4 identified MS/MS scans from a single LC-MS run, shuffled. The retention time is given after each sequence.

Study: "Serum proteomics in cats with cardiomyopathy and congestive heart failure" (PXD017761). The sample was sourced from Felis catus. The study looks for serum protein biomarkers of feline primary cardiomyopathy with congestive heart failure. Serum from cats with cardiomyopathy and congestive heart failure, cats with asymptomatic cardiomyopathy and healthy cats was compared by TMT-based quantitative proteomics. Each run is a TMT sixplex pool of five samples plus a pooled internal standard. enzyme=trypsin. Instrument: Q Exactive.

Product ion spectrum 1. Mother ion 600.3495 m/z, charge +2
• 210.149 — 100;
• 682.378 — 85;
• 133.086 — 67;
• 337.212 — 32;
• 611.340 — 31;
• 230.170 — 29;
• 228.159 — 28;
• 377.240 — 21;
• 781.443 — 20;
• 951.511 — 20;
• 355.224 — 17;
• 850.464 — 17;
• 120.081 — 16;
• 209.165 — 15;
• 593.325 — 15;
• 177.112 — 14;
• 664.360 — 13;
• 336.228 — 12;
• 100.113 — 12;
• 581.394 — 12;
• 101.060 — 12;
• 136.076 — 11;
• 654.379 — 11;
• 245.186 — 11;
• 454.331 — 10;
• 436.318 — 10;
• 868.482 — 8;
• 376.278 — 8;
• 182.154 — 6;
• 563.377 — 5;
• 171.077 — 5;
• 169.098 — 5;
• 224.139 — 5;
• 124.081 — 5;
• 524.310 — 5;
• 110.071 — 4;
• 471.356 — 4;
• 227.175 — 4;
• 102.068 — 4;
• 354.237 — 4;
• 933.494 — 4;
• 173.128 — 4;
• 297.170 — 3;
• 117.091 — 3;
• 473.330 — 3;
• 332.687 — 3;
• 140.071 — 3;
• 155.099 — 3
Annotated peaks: F immonium at 120.081, tag ion at 230.170, b1 at 377.240, b2 at 524.310, b3-H2O at 593.325, b3 at 611.340, a4 at 654.379, b4-H2O at 664.360, b4 at 682.378, b5 at 781.443, b6-H2O at 850.464, b6 at 868.482, b7-H2O at 951.511
Possible identities:
1. [TMT6plex]-FFSAVSTVL - 99%
Recorded at 109.4 min

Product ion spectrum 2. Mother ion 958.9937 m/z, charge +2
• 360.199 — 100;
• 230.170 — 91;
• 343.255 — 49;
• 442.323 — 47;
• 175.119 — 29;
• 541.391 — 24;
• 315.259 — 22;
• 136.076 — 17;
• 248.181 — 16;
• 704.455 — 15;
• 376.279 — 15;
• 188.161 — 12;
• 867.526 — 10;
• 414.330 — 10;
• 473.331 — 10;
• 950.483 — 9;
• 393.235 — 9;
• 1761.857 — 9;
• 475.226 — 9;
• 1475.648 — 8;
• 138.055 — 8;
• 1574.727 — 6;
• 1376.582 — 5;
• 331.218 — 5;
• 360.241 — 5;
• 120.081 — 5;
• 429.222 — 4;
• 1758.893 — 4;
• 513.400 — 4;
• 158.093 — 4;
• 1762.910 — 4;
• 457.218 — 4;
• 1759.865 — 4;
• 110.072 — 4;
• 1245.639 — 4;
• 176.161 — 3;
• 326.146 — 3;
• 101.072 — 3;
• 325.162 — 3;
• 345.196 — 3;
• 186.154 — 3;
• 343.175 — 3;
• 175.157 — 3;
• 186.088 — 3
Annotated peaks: Q immonium at 101.072, Y immonium at 136.076, y1-NH3 at 158.093, y1 at 175.119, int. GQ at 186.088, tag ion at 230.170, a1 at 315.259, y3-NH3 at 343.175, b1 at 343.255, y3 at 360.199, a2 at 414.330, b2 at 442.323, y4-H2O at 457.218, y4 at 475.226, a3 at 513.400, b3 at 541.391, b4 at 704.455, b5 at 867.526, precursor-NH3(2+) at 950.483, y11 at 1376.582, y12 at 1475.648, y13 at 1574.727
Possible identities:
1. [TMT6plex]-LVVYYTC[Carbamidomethyl]LNSN[Deamidated]GQR - 99%
Recorded at 81.8 min

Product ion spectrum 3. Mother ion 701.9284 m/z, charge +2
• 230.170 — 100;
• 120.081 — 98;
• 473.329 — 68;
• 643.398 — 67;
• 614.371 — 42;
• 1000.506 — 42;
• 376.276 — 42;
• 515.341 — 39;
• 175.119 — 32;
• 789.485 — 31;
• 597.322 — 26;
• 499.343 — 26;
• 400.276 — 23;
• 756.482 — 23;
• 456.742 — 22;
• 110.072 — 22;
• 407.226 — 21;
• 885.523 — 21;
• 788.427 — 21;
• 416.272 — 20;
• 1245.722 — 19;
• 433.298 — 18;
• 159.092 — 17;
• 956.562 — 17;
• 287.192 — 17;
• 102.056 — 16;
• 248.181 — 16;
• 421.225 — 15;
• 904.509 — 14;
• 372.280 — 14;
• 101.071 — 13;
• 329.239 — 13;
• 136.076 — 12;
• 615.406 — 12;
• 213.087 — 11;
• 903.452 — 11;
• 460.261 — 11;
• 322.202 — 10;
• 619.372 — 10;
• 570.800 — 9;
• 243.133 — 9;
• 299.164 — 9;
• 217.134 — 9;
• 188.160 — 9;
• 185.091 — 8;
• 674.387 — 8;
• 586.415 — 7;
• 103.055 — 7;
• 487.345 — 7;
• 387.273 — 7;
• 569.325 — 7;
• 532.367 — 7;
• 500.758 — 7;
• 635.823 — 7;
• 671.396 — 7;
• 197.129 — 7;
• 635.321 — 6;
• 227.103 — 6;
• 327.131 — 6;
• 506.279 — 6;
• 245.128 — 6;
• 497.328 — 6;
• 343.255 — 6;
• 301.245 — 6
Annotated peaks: W immonium at 159.092, tag ion at 230.170, b1 at 287.192, a2 at 372.280, y1 at 376.276, b2 at 400.276, y2-NH3 at 416.272, y2 at 433.298, b3 at 499.343, b4 at 614.371, y3 at 619.372, a5 at 643.398, b5 at 671.396, y5 at 789.485, y6 at 904.509
Possible identities:
1. [TMT6plex]-GLVN[Deamidated]GLWGK[TMT6plex] - 99%
Recorded at 85.6 min

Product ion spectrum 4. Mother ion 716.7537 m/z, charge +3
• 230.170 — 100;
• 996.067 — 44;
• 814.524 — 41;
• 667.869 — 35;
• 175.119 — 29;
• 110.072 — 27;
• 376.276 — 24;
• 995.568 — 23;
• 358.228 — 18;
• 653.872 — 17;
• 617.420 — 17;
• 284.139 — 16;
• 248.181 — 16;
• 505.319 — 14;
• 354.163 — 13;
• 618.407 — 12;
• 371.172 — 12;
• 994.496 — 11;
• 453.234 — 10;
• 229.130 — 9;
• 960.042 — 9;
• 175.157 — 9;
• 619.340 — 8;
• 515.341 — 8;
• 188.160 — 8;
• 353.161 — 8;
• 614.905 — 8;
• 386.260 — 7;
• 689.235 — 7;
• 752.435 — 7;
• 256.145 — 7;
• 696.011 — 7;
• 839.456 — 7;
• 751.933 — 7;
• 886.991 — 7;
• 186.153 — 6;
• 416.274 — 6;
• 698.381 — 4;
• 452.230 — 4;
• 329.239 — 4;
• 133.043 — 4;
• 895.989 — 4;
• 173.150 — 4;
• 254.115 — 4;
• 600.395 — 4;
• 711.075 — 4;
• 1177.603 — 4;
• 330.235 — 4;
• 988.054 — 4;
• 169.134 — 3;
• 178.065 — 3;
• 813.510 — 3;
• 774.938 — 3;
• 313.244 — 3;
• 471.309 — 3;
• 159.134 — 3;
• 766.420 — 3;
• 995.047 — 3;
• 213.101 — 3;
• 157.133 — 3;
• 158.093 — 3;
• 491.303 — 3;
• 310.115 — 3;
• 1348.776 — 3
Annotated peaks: C(cam) immonium at 133.043, tag ion at 230.170, y1 at 376.276, y2 at 505.319, b3 at 600.395, y7(2+) at 614.905, y3 at 618.407, b7(2+) at 667.869, precursor-NH3(3+) at 711.075, y9-NH3(2+) at 766.420, y9(2+) at 774.938, y5 at 814.524, y10(2+) at 839.456, b11(2+) at 886.991
Possible identities:
1. LK[TMT6plex]EC[Carbamidomethyl]C[Carbamidomethyl]GK[TMT6plex]PVLEK[TMT6plex] - 99%
Recorded at 54.3 min